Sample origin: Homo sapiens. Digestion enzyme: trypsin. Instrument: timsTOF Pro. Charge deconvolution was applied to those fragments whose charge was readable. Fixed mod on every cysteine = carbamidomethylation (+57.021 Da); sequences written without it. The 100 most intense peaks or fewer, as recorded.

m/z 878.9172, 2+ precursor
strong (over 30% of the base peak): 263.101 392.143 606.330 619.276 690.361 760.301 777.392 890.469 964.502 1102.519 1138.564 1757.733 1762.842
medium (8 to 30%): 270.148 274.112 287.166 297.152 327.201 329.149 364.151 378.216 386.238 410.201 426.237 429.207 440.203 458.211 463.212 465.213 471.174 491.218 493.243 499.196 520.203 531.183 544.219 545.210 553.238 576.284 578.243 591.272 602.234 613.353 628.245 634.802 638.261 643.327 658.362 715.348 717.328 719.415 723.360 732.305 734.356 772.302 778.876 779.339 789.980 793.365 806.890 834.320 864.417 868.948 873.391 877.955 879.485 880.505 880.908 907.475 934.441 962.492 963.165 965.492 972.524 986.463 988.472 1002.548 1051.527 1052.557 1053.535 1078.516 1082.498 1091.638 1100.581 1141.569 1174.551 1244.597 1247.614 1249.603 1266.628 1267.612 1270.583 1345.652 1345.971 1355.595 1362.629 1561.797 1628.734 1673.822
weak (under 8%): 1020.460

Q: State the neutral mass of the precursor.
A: 1755.820 Da, which is the difference m/z − 1.00728 multiplied by 2.

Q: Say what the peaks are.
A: 392.143 [b3], 1138.564 [y11], 619.276 [b5], 964.502 [y9], 606.330 [y5], 263.101 [b2], 493.243 [y4], 602.234 [b5-NH3], 364.151 [a3], 719.415 [y6], 491.218 [b4], 1249.603 [y12-NH3], 1051.527 [y10], 907.475 [y8], 1266.628 [y12]

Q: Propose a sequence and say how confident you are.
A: FDEVQSSGGMILSVCK - 0.99

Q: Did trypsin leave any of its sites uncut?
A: There are none.

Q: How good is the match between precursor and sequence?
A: The expected m/z is 878.9159, making the error +1.5 ppm.

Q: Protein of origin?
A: Isoform 3 of CLIP-associating protein 2 (CLASP2, O75122-3), residues 223 to 238.